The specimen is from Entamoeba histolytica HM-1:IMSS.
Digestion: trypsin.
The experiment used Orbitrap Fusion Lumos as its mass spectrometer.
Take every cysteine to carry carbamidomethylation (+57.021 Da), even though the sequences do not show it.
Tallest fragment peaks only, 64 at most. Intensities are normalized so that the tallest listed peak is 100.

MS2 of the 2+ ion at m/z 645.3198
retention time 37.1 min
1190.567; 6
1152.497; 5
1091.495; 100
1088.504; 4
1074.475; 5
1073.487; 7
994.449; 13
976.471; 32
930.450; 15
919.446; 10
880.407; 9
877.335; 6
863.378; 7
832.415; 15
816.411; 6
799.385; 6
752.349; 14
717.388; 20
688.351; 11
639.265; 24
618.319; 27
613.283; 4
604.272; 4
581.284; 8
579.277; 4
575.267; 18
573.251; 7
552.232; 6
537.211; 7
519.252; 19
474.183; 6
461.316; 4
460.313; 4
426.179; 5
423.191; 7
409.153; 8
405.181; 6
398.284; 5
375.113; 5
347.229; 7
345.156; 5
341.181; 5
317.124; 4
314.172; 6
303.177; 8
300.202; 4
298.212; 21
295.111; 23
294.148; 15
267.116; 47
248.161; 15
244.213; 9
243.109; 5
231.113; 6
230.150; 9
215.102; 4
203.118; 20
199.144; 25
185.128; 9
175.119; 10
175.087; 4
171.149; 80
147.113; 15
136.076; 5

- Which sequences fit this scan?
  VVDGSDVVSEGAR
ID confidence: almost certain

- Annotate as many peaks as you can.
  171.149 = a2, 175.119 = y1, 199.144 = b2, 215.102 = internal-VD, 303.177 = y3, 314.172 = b3, 375.113 = internal-DGSD, 519.252 = y5, 573.251 = b6, 618.319 = y6, 717.388 = y7, 832.415 = y8, 919.446 = y9, 976.471 = y10, 1073.487 = y11-H2O, 1074.475 = y11-NH3, 1091.495 = y11, 1190.567 = y12
Likely co-fragmented peptide: M(+15.99)FNQLSEEM(+15.99)K, 2+, precursor 644.78. Ions: 147.113 = y1, 294.148 = y2, 295.111 = b2, 409.153 = b3, 423.191 = y3, 537.211 = b4, 552.232 = y4, 639.265 = y5, 752.349 = y6, 880.407 = y7, 994.449 = y8